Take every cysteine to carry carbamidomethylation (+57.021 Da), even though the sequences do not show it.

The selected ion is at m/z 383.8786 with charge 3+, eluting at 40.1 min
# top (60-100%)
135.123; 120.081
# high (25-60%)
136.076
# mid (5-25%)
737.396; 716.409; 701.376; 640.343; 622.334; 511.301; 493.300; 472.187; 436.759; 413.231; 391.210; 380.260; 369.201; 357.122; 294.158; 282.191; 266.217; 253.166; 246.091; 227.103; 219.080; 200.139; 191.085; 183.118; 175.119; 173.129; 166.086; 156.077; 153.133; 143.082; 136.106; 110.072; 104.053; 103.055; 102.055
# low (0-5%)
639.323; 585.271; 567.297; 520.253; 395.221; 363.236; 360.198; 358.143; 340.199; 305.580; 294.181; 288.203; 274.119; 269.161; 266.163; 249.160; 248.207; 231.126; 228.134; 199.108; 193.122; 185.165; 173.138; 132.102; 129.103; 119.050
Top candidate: FK(+6)MPEMNIK(+6) (0.99)
Elemental formula: C39[13C]12H84N12O13S2; Calculated monoisotopic mass: 1148.6125 Da; Error: +1.3 ppm; Matched intensity: 64%; Backbone bonds with an ion: 7 of 8; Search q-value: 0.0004; Protein match: AHNAK nucleoprotein (Ahnak, E9Q616); Measured neutral mass: 1148.614 Da; Order not fixed by the main ion series: F1-K2
Explained peaks:
Imm-F: 120.08
y1-H2O: 135.12
Imm-M: 104.05
y4: 511.30
y1: 153.13
b2: 282.19
b3: 413.23
y6: 737.40
int. MN: 246.09
y2: 266.22
y3: 380.26
y1-NH3: 136.11
Imm-E: 102.06
int. PE: 227.10
int. NI-CO: 200.14
y5-H2O: 622.33
y6++: 369.20
y5: 640.34
int. PEMN: 472.19
int. MPE: 358.14
y3-NH3: 363.24
b3-H2O: 395.22
y2-H2O: 248.21
int. K(+6)M: 266.16
b5: 639.32
y6-H2O++: 360.20
int. PE-CO: 199.11
int. PEMNI: 585.27
int. NI: 228.13

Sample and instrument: Sampled organism(s): Mus musculus. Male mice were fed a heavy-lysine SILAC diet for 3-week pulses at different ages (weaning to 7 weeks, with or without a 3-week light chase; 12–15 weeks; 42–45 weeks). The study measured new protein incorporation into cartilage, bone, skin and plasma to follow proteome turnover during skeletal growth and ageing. Sample details: treatment: pulsed SILAC heavy lysine diet. Cleaved with trypsin. Fragmented by HCD.